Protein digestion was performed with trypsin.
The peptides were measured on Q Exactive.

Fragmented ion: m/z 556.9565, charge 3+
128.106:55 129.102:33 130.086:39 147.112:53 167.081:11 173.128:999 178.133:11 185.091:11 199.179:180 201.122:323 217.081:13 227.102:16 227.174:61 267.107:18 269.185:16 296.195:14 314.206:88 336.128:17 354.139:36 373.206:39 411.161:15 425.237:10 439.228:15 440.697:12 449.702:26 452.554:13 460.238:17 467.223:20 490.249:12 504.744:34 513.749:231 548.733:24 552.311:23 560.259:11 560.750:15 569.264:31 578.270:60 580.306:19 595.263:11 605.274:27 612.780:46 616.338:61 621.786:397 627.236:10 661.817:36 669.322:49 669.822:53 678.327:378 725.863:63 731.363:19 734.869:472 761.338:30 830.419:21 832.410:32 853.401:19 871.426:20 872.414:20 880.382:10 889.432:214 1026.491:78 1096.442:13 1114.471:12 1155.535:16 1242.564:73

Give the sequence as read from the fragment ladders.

For precursor m/z 556.9565 and charge 3+: neutral mass 1667.848 Da.

y series (read from the C-terminus; start 19.018, water plus a proton):
y1 147.112: +128.094 = K
y3 373.206: +226.094 = possibly E + P (order not shown)
y4 460.238: +87.032 = S
y5 616.338: +156.100 = R
y6 731.363: +115.025 = D
y7 832.410: +101.047 = T
y8 889.432: +57.022 = G
y9 1026.491: +137.059 = H
y10 1155.535: +129.044 = E
y11 1242.564: +87.029 = S
Final y -> MH+: 426.29 = unidentified residues

In the b series, reading runs from the N-terminus and begins at a proton (1.007):
b2 201.122: +200.115 = possibly L/I + S, or T + V (order not shown)
b3 314.206: +113.084 = L/I

Given the precursor mass, the b ion at 314.206 and the y ion at 1242.564 break bonds that are 113.09 apart: L/I

Combined: <200.115>LLSEHGTDRS<226.094>K. These steps give only the mass of each gap. Read L as L or I.

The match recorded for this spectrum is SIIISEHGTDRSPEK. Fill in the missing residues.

The gap of 200.115 is SI, calculated 200.116.
The gap of 226.094 is PE, calculated 226.095.
The whole peptide comes to 1667.848 Da, against 1667.848 measured.

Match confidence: 0.99
Annotation: [(129.102, "y1-H2O"), (130.086, "y1-NH3"), (147.112, "y1"), (167.081, "int SP-H2O"), (173.128, "a2"), (185.091, "int SP"), (199.179, "int II-CO"), (201.122, "b2"), (217.081, "int SE"), (227.102, "int PE"), (227.174, "int II"), (267.107, "int EH"), (296.195, "b3-H2O"), (314.206, "b3"), (336.128, "int SEH-H2O"), (354.139, "int SEH"), (373.206, "y3"), (411.161, "int SEHG"), (452.554, "y12+++"), (460.238, "y4"), (467.223, "int ISEH"), (490.249, "y13+++"), (504.744, "y9-H2O++"), (513.749, "y9++"), (569.264, "y10-H2O++"), (578.270, "y10++"), (612.780, "y11-H2O++"), (616.338, "y5"), (621.786, "y11++"), (669.322, "y12-H2O++"), (669.822, "y12-H2O++ isotope"), (678.327, "y12++"), (725.863, "y13-H2O++"), (731.363, "y6"), (734.869, "y13++"), (832.410, "y7"), (871.426, "y8-H2O"), (872.414, "y8-NH3"), (889.432, "y8"), (1026.491, "y9"), (1155.535, "y10"), (1242.564, "y11")]